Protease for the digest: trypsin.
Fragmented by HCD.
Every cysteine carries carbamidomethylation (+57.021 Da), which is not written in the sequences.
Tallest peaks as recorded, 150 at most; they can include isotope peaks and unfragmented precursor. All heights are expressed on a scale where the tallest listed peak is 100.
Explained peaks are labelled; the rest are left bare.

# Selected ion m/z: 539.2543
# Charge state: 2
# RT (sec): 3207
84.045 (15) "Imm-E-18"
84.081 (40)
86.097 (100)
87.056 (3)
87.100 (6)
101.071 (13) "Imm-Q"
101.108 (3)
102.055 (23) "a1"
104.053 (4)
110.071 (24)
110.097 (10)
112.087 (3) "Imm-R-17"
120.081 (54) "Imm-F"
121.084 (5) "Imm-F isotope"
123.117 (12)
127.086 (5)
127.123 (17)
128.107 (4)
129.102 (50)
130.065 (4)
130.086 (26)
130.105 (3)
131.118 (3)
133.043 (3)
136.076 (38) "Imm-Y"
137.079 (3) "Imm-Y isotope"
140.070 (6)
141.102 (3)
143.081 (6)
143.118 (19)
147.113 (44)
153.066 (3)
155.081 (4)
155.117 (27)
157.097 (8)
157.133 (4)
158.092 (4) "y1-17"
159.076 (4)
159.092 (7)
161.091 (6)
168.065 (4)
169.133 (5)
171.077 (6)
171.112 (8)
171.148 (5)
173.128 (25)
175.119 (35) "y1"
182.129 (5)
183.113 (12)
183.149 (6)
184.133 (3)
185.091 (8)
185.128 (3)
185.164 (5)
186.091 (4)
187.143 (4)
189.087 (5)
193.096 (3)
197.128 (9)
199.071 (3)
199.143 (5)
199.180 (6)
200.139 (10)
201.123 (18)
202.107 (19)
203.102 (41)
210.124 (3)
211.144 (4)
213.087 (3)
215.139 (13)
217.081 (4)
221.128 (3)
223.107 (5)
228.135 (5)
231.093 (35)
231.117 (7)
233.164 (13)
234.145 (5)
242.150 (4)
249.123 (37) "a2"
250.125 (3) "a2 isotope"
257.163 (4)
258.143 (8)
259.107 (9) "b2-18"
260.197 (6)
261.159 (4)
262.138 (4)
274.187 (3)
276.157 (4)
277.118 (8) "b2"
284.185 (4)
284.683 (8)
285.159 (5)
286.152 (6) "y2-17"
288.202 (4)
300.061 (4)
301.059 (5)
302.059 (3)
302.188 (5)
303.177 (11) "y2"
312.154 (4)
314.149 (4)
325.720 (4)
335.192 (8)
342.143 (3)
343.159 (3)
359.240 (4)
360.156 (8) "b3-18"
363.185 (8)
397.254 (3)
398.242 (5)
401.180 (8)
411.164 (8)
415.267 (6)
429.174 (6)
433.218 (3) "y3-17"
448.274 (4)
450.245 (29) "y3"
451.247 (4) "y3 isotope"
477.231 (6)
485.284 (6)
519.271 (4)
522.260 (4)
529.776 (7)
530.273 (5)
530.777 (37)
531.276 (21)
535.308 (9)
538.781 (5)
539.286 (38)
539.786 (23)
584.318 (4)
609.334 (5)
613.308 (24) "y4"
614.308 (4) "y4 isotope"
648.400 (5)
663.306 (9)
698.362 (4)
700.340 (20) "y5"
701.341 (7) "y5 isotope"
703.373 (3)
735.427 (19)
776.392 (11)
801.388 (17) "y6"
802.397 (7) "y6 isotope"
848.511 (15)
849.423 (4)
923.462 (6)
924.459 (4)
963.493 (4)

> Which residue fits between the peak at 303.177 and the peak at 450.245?
Observed difference: 147.068. Matching residue: phenylalanine (F). Residue mass: 147.068.

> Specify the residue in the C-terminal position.
Arginine, written R.

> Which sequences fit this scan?
EFTSYFQR
Estimated probability: 99%
Lower-ranked matches: none
Probably mixed in: TEISLSLTSK (2+), giving y1 (147.113); y2 (234.145); y3 (335.192); y4 (448.274); y5 (535.308); y7 (735.427); y8 (848.511)